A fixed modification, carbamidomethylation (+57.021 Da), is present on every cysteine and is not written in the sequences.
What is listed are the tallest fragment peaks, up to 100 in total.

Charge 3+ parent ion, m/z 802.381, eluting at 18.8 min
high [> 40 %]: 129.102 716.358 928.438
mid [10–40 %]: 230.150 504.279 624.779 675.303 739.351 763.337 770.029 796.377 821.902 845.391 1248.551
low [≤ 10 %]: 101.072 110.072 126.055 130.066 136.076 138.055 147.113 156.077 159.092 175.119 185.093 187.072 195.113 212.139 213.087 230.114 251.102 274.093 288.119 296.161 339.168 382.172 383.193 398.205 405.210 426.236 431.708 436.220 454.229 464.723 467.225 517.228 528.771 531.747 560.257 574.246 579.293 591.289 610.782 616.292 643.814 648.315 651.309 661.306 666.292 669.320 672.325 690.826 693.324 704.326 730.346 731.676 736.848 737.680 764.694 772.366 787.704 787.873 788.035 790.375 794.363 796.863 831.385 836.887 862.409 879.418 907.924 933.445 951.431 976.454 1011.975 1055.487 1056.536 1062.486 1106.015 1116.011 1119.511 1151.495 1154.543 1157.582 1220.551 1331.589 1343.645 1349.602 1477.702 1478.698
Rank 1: PPTSAHGN[+0.9840]VAEGETKPDPDVTER [0.99]
Calculated monoisotopic mass: 2404.1143 Da | Intensity explained: 83% | Bond coverage: 20 of 22 | Source protein: Hemopexin (HPX, P02790) | Observed mass: 2404.121 Da | Residues whose order the peaks leave open: P18-D19, T21-E22
Assignments:
175.119 → y1+ +R
405.210 → y3+ +TE
504.279 → y4+ +V
716.358 → y6+ +PD
831.385 → y7+ +D
928.438 → y8+ +P
464.723 → y8++
1056.536 → y9+ +K
528.771 → y9++
1157.582 → y10+ +T
579.293 → y10++
643.814 → y11++ +E
1343.645 → y12+ +G
672.325 → y12++
736.848 → y13++ +E
772.366 → y14++ +A
821.902 → y15++ +V
879.418 → y16++ +N[+0.9840]
907.924 → y17++ +G
976.454 → y18++ +H
1011.975 → y19++ +A
1055.487 → y20++ +S
1106.015 → y21++ +T
737.680 → y21+++
1154.543 → y22++ +P
770.029 → y22+++
195.113 → b2+ +PP
296.161 → b3+ +T
383.193 → b4+ +S
454.229 → b5+ +A
591.289 → b6+ +H
648.315 → b7+ +G
763.337 → b8+ +N[+0.9840]
382.172 → b8++
862.409 → b9+ +V
431.708 → b9++
933.445 → b10+ +A
467.225 → b10++
1062.486 → b11+ +E
531.747 → b11++
1119.511 → b12+ +G
560.257 → b12++
1248.551 → b13+ +E
624.779 → b13++
1349.602 → b14+ +T
675.303 → b14++
1477.702 → b15+ +K
739.351 → b15++
787.873 → b16++ +P
845.391 → b17++ +D
951.431 → b19++ +PD
1116.011 → b22++ +VTE
436.220 → b5-H2O+
1331.589 → b14-H2O+
666.292 → b14-H2O++
730.346 → b15-H2O++
426.236 → a5+
1220.551 → a13+
796.377 → prec-H2O+++
185.093 → internal-PD-CO
187.072 → internal-EG
212.139 → internal-TK-H2O
213.087 → internal-PD
230.150 → internal-TK
288.119 → internal-GET
110.072 → imm H
1478.698 → b15+ isotope

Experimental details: Sample: Homo sapiens. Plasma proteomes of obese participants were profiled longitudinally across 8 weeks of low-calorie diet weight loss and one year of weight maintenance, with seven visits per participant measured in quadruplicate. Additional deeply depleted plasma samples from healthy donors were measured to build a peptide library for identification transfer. Sample conditions: material: blood plasma. Ions fragmented via HCD.